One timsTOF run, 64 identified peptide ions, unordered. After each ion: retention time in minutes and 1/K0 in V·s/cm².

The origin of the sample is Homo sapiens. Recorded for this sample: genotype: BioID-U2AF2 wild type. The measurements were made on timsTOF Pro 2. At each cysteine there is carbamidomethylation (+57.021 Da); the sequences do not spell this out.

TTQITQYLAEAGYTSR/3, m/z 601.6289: 71.6 min, 1/K0 0.898
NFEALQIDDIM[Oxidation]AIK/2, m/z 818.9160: 81.3 min, 1/K0 1.075
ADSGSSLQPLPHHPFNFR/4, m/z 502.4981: 57.4 min, 1/K0 0.860
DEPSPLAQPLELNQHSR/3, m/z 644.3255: 61.2 min, 1/K0 0.905
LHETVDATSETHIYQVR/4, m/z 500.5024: 47.1 min, 1/K0 0.860
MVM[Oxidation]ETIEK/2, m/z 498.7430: 34.4 min, 1/K0 0.878
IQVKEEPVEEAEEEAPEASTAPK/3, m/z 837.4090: 55.2 min, 1/K0 1.090
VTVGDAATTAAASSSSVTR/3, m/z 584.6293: 51.7 min, 1/K0 0.925
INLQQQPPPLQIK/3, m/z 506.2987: 64.4 min, 1/K0 0.857
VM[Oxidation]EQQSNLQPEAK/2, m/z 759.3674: 30.3 min, 1/K0 1.037
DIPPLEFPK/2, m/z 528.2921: 74.6 min, 1/K0 0.862
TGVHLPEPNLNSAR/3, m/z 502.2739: 54.0 min, 1/K0 0.849
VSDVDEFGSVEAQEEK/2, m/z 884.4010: 56.1 min, 1/K0 1.086
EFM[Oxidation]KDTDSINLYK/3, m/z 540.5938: 50.0 min, 1/K0 0.855
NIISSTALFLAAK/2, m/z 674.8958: 85.1 min, 1/K0 1.051
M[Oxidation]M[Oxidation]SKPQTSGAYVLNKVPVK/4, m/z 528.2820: 46.1 min, 1/K0 0.931
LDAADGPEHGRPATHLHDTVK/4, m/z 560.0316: 28.9 min, 1/K0 0.894
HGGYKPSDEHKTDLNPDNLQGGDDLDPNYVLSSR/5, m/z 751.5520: 60.9 min, 1/K0 0.999
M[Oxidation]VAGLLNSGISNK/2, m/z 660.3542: 54.5 min, 1/K0 0.991
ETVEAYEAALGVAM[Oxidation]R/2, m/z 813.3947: 68.9 min, 1/K0 1.162
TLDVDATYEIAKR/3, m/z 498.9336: 55.7 min, 1/K0 0.836
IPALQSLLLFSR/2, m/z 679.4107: 96.9 min, 1/K0 0.994
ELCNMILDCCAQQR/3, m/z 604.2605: 63.1 min, 1/K0 0.886
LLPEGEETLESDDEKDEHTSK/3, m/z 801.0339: 43.9 min, 1/K0 1.026
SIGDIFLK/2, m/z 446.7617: 70.3 min, 1/K0 0.824
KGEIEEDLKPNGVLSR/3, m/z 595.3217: 49.6 min, 1/K0 0.897
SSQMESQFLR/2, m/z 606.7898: 50.0 min, 1/K0 0.934
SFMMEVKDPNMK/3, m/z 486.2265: 54.7 min, 1/K0 0.859
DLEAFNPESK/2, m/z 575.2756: 55.4 min, 1/K0 0.915
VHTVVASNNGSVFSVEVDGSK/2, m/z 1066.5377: 59.1 min, 1/K0 1.225
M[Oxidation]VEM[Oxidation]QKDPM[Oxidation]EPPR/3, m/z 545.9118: 26.2 min, 1/K0 0.839
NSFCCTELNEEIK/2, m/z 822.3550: 57.2 min, 1/K0 1.071
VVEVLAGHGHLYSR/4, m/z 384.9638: 43.5 min, 1/K0 0.784
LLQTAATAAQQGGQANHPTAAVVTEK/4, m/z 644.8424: 49.3 min, 1/K0 0.938
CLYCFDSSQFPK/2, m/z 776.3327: 68.5 min, 1/K0 1.040
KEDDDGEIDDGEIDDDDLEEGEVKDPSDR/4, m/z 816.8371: 57.8 min, 1/K0 1.016
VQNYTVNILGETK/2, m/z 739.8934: 62.7 min, 1/K0 1.031
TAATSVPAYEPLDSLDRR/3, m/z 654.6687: 62.8 min, 1/K0 0.934
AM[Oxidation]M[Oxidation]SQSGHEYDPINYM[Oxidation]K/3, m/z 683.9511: 39.6 min, 1/K0 0.878
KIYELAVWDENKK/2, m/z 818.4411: 54.4 min, 1/K0 1.145
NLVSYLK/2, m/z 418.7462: 55.4 min, 1/K0 0.803
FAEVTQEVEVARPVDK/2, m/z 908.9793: 56.0 min, 1/K0 1.192
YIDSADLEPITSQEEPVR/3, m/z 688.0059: 68.9 min, 1/K0 0.952
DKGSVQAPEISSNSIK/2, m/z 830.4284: 45.5 min, 1/K0 1.092
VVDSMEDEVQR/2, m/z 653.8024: 40.5 min, 1/K0 0.968
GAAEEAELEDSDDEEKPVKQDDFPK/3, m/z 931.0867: 50.6 min, 1/K0 1.058
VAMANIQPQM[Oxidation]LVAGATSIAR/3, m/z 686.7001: 82.0 min, 1/K0 1.005
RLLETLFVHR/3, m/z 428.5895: 57.0 min, 1/K0 0.772
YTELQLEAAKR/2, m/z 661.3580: 40.2 min, 1/K0 1.003
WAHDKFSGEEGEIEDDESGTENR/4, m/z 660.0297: 46.2 min, 1/K0 0.942
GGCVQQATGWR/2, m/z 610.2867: 36.6 min, 1/K0 0.930
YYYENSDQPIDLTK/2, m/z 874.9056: 60.3 min, 1/K0 1.122
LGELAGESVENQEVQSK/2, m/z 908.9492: 50.9 min, 1/K0 1.130
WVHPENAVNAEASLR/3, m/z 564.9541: 54.2 min, 1/K0 0.858
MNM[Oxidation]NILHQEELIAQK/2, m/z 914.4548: 60.4 min, 1/K0 1.171
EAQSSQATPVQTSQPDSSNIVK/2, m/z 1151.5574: 46.2 min, 1/K0 1.289
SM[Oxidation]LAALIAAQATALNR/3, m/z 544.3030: 82.4 min, 1/K0 0.901
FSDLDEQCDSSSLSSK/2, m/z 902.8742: 47.6 min, 1/K0 1.126
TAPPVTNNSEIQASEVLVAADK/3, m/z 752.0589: 71.0 min, 1/K0 1.000
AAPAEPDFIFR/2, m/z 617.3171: 70.3 min, 1/K0 0.926
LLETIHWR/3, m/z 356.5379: 57.2 min, 1/K0 0.757
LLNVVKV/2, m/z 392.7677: 58.5 min, 1/K0 0.776
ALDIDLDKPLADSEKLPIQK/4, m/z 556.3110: 74.4 min, 1/K0 0.931
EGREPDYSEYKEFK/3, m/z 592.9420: 40.6 min, 1/K0 0.919